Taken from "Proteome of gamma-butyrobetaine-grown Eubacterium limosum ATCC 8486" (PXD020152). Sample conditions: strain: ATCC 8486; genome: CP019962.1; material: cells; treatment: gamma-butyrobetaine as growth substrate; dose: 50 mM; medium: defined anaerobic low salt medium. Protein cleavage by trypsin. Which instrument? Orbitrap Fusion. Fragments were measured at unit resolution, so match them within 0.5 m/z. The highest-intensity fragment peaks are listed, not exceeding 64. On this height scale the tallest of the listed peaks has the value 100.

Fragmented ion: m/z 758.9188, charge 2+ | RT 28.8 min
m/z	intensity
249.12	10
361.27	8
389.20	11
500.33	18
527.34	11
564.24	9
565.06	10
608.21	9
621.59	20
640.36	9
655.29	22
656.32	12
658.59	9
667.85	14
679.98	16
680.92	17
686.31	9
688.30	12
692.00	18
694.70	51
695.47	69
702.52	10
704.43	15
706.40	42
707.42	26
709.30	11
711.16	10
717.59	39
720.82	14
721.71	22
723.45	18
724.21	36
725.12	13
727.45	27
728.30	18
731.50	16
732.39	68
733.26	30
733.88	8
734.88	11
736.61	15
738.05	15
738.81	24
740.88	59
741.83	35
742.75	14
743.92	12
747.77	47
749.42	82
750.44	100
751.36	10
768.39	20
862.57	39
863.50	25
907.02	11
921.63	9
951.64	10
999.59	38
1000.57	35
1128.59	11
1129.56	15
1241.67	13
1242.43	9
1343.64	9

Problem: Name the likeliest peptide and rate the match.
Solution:
1) KFIEHIGQEFLR [99%]

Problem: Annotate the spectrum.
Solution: [(361.27, "a3"), (389.20, "b3"), (500.33, "b4-H2O or y8 2+"), (564.24, "y4"), (565.06, "y9 2+"), (621.59, "y10 2+"), (655.29, "b5"), (656.32, "b5 13C"), (694.70, "y11 2+"), (749.42, "y6"), (768.39, "b6"), (862.57, "y7"), (863.50, "y7 13C"), (999.59, "y8"), (1128.59, "y9"), (1241.67, "y10")]

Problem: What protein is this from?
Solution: Uncharacterized protein (B2M23_09855, A0AAC9QUB2), residues 13 to 24; number of other genes with the same peptide: 1.

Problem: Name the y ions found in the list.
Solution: y4, y6, y7, y8, y9, y10 and y11.

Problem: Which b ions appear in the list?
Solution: b3, b5 and b6.

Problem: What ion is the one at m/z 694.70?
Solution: It is y11 2+ at m/z 694.70: the last 11 residues (FIEHIGQEFLR), charge 2+.